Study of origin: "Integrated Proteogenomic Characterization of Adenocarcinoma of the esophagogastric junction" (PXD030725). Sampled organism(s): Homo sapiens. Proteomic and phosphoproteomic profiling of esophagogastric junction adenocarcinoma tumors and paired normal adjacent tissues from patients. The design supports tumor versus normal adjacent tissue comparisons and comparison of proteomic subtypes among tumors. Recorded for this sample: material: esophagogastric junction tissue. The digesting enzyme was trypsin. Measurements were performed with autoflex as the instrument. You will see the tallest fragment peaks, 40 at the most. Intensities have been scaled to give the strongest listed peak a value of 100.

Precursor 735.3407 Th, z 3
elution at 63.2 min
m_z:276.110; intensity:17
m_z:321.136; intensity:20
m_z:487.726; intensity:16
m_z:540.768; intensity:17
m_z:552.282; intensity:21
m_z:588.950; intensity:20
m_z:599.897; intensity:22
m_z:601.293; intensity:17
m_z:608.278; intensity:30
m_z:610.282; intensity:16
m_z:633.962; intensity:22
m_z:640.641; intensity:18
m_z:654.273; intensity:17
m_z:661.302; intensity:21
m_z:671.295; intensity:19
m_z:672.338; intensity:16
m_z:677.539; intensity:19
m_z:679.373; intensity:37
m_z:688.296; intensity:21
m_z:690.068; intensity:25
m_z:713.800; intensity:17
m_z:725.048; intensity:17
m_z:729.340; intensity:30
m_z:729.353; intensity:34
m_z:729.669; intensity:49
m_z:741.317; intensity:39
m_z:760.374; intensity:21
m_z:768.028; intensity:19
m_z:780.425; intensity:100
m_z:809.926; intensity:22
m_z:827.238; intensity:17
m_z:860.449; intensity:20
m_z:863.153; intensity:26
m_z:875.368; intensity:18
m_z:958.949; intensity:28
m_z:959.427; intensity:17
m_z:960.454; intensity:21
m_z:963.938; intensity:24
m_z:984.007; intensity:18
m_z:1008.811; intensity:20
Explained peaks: 679.37 -> y5, 780.43 -> y6, 552.28 -> y9++, 601.29 -> y14+++, 958.95 -> y15++, 729.34 -> precursor-H2O+++, 729.67 -> precursor-NH3+++
First choice: TWDHFWLN(deam)EGHTVYLER, possible